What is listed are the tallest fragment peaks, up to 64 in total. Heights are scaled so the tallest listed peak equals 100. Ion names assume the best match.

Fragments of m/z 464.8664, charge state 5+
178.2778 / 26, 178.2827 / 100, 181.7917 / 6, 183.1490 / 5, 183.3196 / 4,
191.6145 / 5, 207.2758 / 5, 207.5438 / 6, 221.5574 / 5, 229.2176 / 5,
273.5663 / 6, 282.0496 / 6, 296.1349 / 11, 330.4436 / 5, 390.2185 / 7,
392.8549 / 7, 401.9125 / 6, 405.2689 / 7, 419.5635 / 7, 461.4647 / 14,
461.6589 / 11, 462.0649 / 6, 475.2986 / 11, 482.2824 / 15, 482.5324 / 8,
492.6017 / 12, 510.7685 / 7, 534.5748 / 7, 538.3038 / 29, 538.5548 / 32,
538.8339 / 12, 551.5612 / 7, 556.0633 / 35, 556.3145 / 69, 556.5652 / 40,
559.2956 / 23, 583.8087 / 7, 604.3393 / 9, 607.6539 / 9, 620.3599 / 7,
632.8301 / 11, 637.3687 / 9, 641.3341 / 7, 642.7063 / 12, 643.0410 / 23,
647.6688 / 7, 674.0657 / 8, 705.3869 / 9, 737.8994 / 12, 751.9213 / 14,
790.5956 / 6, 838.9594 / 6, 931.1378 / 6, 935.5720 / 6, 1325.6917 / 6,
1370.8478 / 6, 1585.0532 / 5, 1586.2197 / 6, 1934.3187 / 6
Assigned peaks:
- y4, 475.2986
- y5 +E, 604.3393
- y6 +T, 705.3869
- y9++ +SDL, 510.7685
- y10++ +P, 559.2956
- y11++ +F, 632.8301
- y13++ +PI, 737.8994
- y17+++, 642.7063
- b11+++, 401.9125
- b14++ +PSD, 751.9213
- precursor-NH3^5, 461.4647
- y17+++ 13C, 643.0410
Leading candidate: VASHPLLKPIFPSDLTETARK
Conf.: 90%
Modifications: none
Elemental formula: C106H174N28O30
Monoisotopic mass: 2319.2951 Da

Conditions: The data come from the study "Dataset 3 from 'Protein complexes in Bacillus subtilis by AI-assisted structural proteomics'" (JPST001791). The sample is from Bacillus subtilis subsp. subtilis str. 168. Sample conditions: strain: 168; material: cells, soluble proteome; treatment: in-cell crosslinking with DSSO; extract: crosslinked peptides enriched by cation exchange and size exclusion chromatography. Cleavage enzyme: trypsin. Mass spectrometer used: Orbitrap Fusion Lumos.